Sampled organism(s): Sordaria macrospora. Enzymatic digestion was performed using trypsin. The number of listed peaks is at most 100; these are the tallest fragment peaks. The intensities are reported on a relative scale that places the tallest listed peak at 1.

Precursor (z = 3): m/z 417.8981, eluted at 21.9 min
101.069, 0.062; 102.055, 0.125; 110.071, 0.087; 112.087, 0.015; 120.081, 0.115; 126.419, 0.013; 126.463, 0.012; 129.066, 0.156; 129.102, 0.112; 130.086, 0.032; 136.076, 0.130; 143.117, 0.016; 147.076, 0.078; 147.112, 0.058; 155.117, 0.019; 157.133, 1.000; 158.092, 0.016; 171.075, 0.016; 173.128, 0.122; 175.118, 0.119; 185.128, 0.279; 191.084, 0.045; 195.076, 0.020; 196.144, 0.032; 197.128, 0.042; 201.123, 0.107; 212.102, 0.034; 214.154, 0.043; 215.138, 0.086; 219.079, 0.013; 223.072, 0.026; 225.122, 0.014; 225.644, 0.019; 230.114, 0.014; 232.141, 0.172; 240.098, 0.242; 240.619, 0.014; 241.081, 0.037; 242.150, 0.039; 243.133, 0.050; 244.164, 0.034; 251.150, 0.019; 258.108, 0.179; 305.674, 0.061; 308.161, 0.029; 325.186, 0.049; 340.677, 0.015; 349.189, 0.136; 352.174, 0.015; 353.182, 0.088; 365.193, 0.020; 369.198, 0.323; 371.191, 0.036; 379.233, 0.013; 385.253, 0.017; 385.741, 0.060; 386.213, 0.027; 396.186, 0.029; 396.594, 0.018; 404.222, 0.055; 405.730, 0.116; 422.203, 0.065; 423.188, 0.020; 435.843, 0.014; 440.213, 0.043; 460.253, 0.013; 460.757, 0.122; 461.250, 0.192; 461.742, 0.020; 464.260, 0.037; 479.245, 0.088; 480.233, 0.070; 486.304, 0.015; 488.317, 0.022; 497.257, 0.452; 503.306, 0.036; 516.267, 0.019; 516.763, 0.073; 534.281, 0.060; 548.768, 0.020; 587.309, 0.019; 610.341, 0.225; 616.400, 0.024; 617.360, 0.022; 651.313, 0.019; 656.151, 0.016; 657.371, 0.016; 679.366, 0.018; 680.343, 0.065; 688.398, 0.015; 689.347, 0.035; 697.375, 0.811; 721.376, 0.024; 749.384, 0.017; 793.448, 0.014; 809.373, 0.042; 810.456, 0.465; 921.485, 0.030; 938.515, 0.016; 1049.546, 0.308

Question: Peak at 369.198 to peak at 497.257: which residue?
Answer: Gap 128.059: glutamine (Q), residue mass 128.059.

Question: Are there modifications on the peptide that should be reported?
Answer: No, there is none to report.

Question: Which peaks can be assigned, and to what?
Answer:
175.12  y1
232.14  y2
369.20  y3
497.26  y4
610.34  y5
305.67  y5(2+)
697.38  y6
349.19  y6(2+)
810.46  y7
405.73  y7(2+)
938.52  y8
534.28  y9(2+)
185.13  b2
158.09  y1-17
352.17  y3-17
479.25  y4-18
480.23  y4-17
240.62  y4-17(2+)
679.37  y6-18
680.34  y6-17
340.68  y6-17(2+)
921.49  y8-17
460.76  y8-18(2+)
461.25  y8-17(2+)
1049.55  y9-18
157.13  a2
173.13  internal LS-28
201.12  internal LS
214.15  internal QL-28
215.14  internal LE-28
225.12  internal LE-18
230.11  internal EQ-28
240.10  internal EQ-18
242.15  internal QL
243.13  internal LE
258.11  internal EQ
353.18  internal LEQ-18
371.19  internal LEQ
101.07  imm. Q
102.06  imm. E
110.07  imm. H
112.09  imm. R-17

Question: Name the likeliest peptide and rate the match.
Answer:
1. ALEQLSIQHGR (confident)

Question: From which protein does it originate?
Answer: K Homology domain-containing protein (SMACR_06322, A0A8S9A2Y0), residues 387 to 397.

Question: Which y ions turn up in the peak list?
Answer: y1, y2, y3, y4, y5, y6, y7, y8 and y9.

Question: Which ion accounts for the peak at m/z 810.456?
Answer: The signal at m/z 810.456 is annotated y7: the last 7 residues (LSIQHGR), charge 1+.